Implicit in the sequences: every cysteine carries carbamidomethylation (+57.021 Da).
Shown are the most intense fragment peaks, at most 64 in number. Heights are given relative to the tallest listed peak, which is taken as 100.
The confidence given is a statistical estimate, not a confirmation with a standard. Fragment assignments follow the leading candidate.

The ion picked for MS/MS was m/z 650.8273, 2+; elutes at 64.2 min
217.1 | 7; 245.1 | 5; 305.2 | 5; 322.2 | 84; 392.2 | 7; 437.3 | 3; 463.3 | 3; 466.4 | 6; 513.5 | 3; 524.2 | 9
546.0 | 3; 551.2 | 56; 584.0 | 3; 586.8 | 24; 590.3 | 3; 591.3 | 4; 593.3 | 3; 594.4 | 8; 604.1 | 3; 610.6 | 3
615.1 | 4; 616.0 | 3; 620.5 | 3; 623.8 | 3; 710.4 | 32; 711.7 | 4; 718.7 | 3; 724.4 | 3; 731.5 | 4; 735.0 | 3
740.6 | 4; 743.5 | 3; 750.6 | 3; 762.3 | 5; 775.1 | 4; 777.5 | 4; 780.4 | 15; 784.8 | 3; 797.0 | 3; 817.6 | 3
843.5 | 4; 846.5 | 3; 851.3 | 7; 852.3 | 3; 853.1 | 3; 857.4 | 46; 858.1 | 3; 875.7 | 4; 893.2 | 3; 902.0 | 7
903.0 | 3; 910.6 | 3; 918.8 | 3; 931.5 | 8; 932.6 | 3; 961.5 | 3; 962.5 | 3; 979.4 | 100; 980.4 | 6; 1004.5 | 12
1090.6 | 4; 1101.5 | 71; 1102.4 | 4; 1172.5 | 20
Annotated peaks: 322.2 is y2 +FR, 437.3 is y3 +D, 524.2 is y4 +S, 710.4 is y5 +W, 857.4 is y6 +F, 1004.5 is y7 +F, 1101.5 is y8 +P, 551.2 is y8 2+, 1172.5 is y9 +A, 586.8 is y9 2+, 591.3 is b5, 777.5 is b6 +W, 979.4 is b8 +SD, 305.2 is y2-NH3, 961.5 is b8-H2O, 980.4 is b8 isotope, 1102.4 is y8 isotope
Best match: KAPFFWSDFR
Match confidence: 99%
Mods: none
Elemental formula: C65H85N15O14
Monoisotopic mass: 1299.6400 Da
Error: +0.0 ppm
Share of listed intensity explained: 71%
Backbone bonds with an ion: 8 of 9
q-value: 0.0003
Measured neutral mass: 1299.640 Da
Order not fixed by the main ion series: F9-R10

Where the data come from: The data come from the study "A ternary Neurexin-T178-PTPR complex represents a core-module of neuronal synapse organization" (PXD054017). Organisms in this study: Mus musculus and Rattus norvegicus. Sample details: material: brain membrane fraction; treatment: affinity purification with anti-TAFA2; method: Orbitrap Elite, CID top10. Peptides were produced with trypsin as the protease. Frag. method: CID. Low-resolution MS/MS; allow 0.5 m/z on fragment masses.